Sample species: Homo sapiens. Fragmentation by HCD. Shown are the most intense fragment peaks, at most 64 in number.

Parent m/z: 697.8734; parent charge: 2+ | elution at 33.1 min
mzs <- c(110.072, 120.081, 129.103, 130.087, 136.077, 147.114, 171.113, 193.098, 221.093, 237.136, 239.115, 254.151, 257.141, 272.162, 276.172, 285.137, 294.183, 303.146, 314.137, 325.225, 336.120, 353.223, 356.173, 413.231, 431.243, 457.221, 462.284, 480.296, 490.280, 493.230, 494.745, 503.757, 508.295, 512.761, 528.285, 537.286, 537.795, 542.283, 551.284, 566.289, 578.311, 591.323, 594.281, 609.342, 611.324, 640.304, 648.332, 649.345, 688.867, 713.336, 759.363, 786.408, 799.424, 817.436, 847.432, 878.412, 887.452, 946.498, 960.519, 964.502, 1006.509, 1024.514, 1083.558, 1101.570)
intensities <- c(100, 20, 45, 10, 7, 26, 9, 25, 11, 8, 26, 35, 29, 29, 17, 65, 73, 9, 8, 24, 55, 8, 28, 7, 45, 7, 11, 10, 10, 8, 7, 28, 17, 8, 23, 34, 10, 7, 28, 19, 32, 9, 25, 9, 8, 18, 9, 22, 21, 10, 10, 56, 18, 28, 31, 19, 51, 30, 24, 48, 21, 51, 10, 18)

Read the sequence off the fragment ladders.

With a charge of 2+, the precursor at m/z 697.8734 amounts to 1393.732 Da as a neutral molecule.

y ladder from the C-terminus, baseline water + proton = 19.018:
y1 147.114: +128.096 = K
y2 294.183: +147.069 = F
y3 431.243: +137.060 = H
y4 578.311: +147.068 = F
y5 649.345: +71.034 = A
y6 786.408: +137.063 = H
y7 887.452: +101.044 = T
y8 1024.514: +137.062 = H
From the end of the y ladder to the whole peptide (MH+): 370.23 = a gap, left open

b-ion ladder, read starting at the N-terminus, from a single proton (1.007):
b2 171.113: +170.106 = a gap (could be A + V, or G + L/I, in either order)
b3 272.162: +101.049 = T
b5 508.295: +236.133 = a gap (could be H + V, in either order)
b6 609.342: +101.047 = T
b8 817.436: +208.094 = a gap (could be A + H, in either order)
b9 964.502: +147.066 = F
b10 1101.570: +137.068 = H
Interval from the last b ion to the full peptide (MH+ less H2O): 275.16 = a gap (could be F + K, in either order)

The complement of y 1024.514 lies 99.07 from b 272.162: V

That gives <170.106>TVHTHAFHFK; these steps do not settle the rest.

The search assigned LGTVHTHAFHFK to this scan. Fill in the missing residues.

LG accounts for the 170.106 gap (calc. 170.106).
Whole peptide: calculated 1393.726 Da, measured 1393.732.

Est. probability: 0.99
Interpreted peaks:
* 110.072 = immonium H
* 120.081 = immonium F
* 129.103 = y1-H2O+
* 130.087 = y1-NH3+
* 147.114 = y1+
* 171.113 = b2+
* 237.136 = internal-VH
* 239.115 = internal-HT
* 254.151 = b3-H2O+
* 257.141 = internal-FH-CO
* 272.162 = b3+
* 276.172 = y2-H2O+
* 285.137 = internal-FH
* 294.183 = y2+
* 353.223 = b4-H2O+
* 356.173 = internal-HAF
* 413.231 = y3-H2O+
* 431.243 = y3+
* 457.221 = internal-THAF
* 480.296 = a5+
* 490.280 = b5-H2O+
* 493.230 = internal-HAFH
* 503.757 = y8-H2O++
* 508.295 = b5+
* 512.761 = y8++
* 542.283 = b10-H2O++
* 551.284 = b10++
* 578.311 = y4+
* 591.323 = b6-H2O+
* 609.342 = b6+
* 649.345 = y5+
* 688.867 = prec-H2O++
* 786.408 = y6+
* 799.424 = b8-H2O+
* 817.436 = b8+
* 887.452 = y7+
* 946.498 = b9-H2O+
* 964.502 = b9+
* 1006.509 = y8-H2O+
* 1024.514 = y8+
* 1083.558 = b10-H2O+
* 1101.570 = b10+